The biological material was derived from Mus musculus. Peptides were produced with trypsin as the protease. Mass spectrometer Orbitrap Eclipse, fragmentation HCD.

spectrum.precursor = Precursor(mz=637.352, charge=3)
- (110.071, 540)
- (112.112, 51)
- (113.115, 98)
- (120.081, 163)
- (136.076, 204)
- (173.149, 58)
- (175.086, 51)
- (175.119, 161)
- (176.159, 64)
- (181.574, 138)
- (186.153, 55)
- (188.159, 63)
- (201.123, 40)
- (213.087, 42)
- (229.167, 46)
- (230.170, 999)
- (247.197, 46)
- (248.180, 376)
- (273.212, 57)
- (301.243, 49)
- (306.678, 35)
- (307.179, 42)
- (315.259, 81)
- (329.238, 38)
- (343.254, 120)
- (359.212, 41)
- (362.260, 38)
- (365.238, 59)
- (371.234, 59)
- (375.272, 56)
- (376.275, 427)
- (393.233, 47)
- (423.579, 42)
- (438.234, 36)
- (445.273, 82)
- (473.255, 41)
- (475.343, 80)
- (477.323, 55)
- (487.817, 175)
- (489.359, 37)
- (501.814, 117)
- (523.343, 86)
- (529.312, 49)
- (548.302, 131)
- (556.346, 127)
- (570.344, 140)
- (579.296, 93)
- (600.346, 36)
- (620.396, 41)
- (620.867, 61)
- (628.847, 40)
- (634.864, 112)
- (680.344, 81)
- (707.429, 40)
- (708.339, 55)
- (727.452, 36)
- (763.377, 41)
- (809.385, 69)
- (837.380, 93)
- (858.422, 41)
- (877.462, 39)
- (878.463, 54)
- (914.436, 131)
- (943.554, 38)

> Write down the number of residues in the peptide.
The peptide has 12 residues.

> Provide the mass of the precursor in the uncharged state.
The m/z less the proton mass (1.00728), all multiplied by 3, is 1909.034 Da.

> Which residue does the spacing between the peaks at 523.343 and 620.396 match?
The residue matching the gap of 97.053 is proline (P), residue mass 97.053.

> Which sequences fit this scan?
[TMT6plex]-YADEEIPRSPFK[TMT6plex]
Conf.: 99%

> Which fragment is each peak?
y1 376.28, y2 523.34, y3 620.40, y4 707.43, b1 393.23, b3 579.30, b4 708.34, b5 837.38, y6-17 943.55, a1 365.24, a4 680.34, a5 809.39, imm F 120.08, imm Y 136.08, intact tag 230.17

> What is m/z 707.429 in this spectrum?
For m/z 707.429, the assignment is y4: the last 4 residues (SPFK), charge 1+.

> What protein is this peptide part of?
Filamin-B (Flnb, Q80X90), residues 1497 to 1508.

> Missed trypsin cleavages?
The peptide has 1, after R8.